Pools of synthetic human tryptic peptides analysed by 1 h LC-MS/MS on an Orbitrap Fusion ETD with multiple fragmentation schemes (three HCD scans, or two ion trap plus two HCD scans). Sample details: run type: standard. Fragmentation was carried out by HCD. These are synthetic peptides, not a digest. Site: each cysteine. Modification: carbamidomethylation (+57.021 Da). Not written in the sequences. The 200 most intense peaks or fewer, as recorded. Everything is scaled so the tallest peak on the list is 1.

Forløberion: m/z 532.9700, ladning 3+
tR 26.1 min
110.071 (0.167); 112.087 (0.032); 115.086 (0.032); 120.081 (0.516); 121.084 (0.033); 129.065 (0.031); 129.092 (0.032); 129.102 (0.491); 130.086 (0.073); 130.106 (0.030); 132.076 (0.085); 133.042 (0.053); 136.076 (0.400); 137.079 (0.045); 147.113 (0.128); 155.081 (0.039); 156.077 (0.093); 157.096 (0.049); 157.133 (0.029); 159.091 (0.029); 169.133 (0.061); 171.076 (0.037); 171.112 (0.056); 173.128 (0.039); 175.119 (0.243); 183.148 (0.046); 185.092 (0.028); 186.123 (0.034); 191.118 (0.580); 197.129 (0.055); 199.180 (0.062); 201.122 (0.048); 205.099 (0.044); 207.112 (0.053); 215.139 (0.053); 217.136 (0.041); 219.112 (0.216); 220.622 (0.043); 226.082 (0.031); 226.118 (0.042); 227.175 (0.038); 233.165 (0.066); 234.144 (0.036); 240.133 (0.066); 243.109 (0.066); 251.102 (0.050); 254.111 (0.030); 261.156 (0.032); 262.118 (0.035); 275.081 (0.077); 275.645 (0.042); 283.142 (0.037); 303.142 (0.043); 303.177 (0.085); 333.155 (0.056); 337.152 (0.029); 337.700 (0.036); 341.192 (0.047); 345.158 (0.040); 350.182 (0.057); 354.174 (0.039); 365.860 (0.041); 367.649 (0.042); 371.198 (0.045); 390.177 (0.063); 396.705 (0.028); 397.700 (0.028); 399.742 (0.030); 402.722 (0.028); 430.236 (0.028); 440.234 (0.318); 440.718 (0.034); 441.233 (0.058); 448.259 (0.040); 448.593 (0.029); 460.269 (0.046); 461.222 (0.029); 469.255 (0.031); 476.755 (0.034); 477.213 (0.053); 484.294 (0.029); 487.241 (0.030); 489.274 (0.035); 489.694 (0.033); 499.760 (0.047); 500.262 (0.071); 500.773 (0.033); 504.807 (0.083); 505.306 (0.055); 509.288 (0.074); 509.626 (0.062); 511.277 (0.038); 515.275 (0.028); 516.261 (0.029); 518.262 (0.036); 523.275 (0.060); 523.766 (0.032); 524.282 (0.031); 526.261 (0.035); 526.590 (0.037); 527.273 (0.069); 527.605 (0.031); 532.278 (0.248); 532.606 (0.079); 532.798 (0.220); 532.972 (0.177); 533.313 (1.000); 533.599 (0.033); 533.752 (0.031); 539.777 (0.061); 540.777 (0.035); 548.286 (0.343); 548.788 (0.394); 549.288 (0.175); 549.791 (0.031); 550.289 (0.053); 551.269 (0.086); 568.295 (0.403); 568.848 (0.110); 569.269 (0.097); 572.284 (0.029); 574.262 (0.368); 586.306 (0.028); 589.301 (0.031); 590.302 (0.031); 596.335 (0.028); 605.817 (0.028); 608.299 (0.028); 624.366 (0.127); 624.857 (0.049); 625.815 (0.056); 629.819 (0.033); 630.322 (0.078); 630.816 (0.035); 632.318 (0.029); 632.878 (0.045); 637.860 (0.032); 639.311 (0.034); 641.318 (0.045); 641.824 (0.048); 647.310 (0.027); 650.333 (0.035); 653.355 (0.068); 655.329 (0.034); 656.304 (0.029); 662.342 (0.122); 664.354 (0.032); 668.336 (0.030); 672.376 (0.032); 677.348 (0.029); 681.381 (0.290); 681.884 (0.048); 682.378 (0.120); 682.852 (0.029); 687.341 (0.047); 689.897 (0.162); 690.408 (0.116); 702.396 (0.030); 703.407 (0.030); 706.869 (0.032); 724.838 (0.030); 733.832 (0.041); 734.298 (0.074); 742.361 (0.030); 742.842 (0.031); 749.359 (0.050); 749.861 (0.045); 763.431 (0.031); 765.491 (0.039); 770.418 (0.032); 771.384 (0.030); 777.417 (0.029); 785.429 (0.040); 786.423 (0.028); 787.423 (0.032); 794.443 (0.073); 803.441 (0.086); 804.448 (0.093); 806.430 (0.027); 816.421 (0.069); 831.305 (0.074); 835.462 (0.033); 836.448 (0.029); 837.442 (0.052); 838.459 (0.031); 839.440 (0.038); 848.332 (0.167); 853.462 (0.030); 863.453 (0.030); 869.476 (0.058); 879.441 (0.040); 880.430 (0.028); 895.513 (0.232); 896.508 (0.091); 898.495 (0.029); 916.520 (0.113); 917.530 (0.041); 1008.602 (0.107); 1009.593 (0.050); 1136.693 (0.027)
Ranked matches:
- AFNQKITLIQHQR - secure
Elemental formula: C71H117N23O19 | Explained intensity: 34% | Observed mass: 1595.888 Da | Order not shown by the fragments: none
Ions assigned: 175.119 (y1) | 303.177 (y2) | 440.234 (y3) | 220.622 (y3++) | 568.295 (y4) | 681.381 (y5) | 341.192 (y5++) | 895.513 (y7) | 448.259 (y7++) | 1008.602 (y8) | 1136.693 (y9) | 568.848 (y9++) | 632.878 (y10++) | 689.897 (y11++) | 460.269 (y11+++) | 763.431 (y12++) | 509.288 (y12+++) | 219.112 (b2) | 333.155 (b3) | 702.396 (b6) | 803.441 (b7) | 916.520 (b8) | 551.269 (y4-NH3) | 664.354 (y5-NH3) | 624.366 (y10-NH3++) | 572.284 (b5-NH3) | 785.429 (b7-H2O) | 191.118 (a2) | 532.972 (prec+++) | 197.129 (IT-H2O internal) | 199.180 (LI-CO internal) | 215.139 (IT internal) | 227.175 (LI internal) | 243.109 (NQ internal) | 262.118 (FN internal) | 390.177 (FNQ internal) | 110.071 (Imm-H) | 112.087 (Imm-R-NH3) | 120.081 (Imm-F) | 121.084 (Imm-F isotope) | 441.233 (y3 isotope) | 509.626 (y12+++ isotope) | 682.378 (y5 isotope) | 917.530 (b8 isotope)